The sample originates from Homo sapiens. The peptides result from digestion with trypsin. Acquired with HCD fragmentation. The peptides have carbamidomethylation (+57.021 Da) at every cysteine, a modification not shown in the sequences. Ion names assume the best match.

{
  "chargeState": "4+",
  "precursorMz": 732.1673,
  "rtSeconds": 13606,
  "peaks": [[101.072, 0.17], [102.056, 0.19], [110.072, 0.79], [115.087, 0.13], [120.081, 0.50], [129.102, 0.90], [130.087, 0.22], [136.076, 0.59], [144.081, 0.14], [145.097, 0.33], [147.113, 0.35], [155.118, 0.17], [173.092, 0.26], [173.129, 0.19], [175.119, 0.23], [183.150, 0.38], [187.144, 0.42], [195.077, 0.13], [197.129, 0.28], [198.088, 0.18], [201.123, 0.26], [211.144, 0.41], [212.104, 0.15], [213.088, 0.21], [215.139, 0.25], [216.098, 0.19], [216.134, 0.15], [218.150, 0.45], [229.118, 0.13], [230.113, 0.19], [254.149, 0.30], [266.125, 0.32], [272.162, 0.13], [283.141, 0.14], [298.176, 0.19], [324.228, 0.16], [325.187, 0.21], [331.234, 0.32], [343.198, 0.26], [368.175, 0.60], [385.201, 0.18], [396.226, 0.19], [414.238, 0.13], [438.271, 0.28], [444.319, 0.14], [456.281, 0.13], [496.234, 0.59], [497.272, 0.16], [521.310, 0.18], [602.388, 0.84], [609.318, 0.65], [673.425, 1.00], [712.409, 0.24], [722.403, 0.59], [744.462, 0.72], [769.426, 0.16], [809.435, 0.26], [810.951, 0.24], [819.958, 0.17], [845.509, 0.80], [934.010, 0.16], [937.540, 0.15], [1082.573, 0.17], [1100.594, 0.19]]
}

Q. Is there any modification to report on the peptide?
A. No reportable modification.

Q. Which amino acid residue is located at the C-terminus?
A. That is lysine (K).

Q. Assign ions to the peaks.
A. [(101.07, "imm. Q"), (102.06, "imm. E"), (110.07, "imm. H"), (129.10, "y1-H2O"), (130.09, "y1-NH3"), (136.08, "imm. Y"), (145.10, "internal TA-CO"), (147.11, "y1"), (173.09, "internal TA"), (183.15, "internal PL-CO"), (187.14, "internal TL-CO"), (197.13, "internal TL-H2O"), (198.09, "internal NT-H2O"), (201.12, "y2-NH3"), (211.14, "internal PL"), (212.10, "internal AGT-H2O"), (215.14, "internal TL"), (216.10, "internal NT"), (216.13, "internal SK"), (218.15, "y2"), (229.12, "internal VE"), (230.11, "internal AGT"), (254.15, "internal GTL-H2O"), (266.13, "internal HQ"), (272.16, "internal GTL"), (324.23, "internal PLL"), (331.23, "y3"), (343.20, "internal AGTL"), (368.18, "b3"), (438.27, "internal PLLN"), (444.32, "y4"), (496.23, "b4"), (602.39, "y6"), (609.32, "b5"), (673.43, "y7"), (712.41, "b12++"), (722.40, "b6"), (744.46, "y8"), (769.43, "b13++"), (809.44, "b7"), (810.95, "b14-H2O++"), (819.96, "b14++"), (845.51, "y9"), (934.01, "b16++"), (1082.57, "b9-H2O"), (1100.59, "b9")]

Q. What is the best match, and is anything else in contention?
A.
1) VMHQIISKYPLLNTVETLTAAGTLIAK (0.99)

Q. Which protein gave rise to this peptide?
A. Rho GTPase-activating protein 45 (ARHGAP45, Q92619), residues 160 to 186.

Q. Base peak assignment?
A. Assignment for m/z 673.425: y7, i.e. the last 7 residues (AGTLIAK), charge 1+.

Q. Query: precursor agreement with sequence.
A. The m/z should be 732.1675 in theory, so the error is -0.3 ppm.